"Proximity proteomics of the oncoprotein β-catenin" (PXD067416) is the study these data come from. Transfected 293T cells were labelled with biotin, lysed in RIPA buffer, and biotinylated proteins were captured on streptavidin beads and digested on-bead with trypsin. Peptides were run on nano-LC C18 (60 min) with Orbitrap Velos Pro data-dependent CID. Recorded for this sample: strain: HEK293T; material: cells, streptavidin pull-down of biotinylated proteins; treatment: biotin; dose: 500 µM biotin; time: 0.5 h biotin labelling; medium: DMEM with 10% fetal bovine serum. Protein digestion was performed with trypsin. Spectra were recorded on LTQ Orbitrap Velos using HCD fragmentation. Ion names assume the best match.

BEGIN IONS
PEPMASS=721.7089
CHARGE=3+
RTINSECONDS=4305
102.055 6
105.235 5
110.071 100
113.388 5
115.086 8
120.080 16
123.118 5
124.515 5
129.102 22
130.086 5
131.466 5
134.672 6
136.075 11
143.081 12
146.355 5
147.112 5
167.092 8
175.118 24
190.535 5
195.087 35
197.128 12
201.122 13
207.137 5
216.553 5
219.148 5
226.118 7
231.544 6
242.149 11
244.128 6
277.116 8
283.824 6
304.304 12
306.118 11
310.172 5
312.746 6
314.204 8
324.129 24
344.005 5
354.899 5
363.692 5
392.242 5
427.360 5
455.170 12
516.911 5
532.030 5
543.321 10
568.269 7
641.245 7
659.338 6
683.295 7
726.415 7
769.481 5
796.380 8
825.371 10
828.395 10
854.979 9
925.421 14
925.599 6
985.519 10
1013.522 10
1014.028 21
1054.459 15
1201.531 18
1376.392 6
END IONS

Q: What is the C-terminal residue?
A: The residue is arginine (R).

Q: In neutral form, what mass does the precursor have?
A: Evaluating 3 × (m/z − 1.00728) gives 2162.105 Da.

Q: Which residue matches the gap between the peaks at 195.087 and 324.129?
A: With a residue mass of 129.043, glutamate (E) matches the gap of 129.042.

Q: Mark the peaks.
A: y1 at 175.118; y5 at 543.321; y7 at 769.481; y8 at 925.599; y13^2 at 726.415; y15^2 at 854.979; y18^2 at 1013.522; b2 at 195.087; b3 at 324.129; b4 at 455.170; b5 at 641.245; b7 at 825.371; b3-18 at 306.118; a2 at 167.092; internal IS at 201.122; immonium E at 102.055; immonium H at 110.071; y18^2+i at 1014.028

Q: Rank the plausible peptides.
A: HGEMWAISPNDRLIPAVTR
Certainty: 99%

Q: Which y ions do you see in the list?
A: y1, y5, y7, y8, y13, y15 and y18.